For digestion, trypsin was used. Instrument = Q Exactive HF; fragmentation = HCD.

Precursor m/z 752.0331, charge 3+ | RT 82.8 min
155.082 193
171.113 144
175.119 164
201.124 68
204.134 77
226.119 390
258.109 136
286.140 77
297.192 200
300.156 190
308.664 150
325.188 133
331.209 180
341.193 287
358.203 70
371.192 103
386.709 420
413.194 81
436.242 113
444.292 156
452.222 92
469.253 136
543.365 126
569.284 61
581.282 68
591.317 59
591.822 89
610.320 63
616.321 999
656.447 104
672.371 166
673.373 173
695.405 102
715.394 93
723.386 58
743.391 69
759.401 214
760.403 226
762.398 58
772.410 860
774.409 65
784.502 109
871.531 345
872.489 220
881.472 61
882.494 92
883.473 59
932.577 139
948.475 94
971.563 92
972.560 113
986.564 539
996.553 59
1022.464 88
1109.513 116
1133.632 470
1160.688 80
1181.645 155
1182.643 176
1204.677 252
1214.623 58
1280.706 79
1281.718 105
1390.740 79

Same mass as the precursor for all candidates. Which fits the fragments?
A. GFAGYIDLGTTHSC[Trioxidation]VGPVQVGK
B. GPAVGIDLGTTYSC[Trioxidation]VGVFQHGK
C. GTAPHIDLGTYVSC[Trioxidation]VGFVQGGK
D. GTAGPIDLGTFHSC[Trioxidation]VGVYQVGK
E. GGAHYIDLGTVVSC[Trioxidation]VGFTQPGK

B - GPAVGIDLGTTYSC[Trioxidation]VGVFQHGK. Ion matches (b and y): 1 for A, 17 for B, 1 for C, 1 for D and 2 for E.

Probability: 0.90
Matched peaks: 204.134: y2 | 341.193: y3 | 469.253: y4 | 616.321: y5 | 308.664: y5^2 | 715.394: y6 | 358.203: y6^2 | 772.410: y7 | 386.709: y7^2 | 436.242: y8^2 | 1022.464: y9 | 1109.513: y10 | 155.082: b2 | 226.119: b3 | 325.188: b4 | 610.320: b7 | 881.472: b10 | 452.222: y4-NH3 | 297.192: a4 | 171.113: internal AV | 286.140: internal GID | 413.194: internal FQH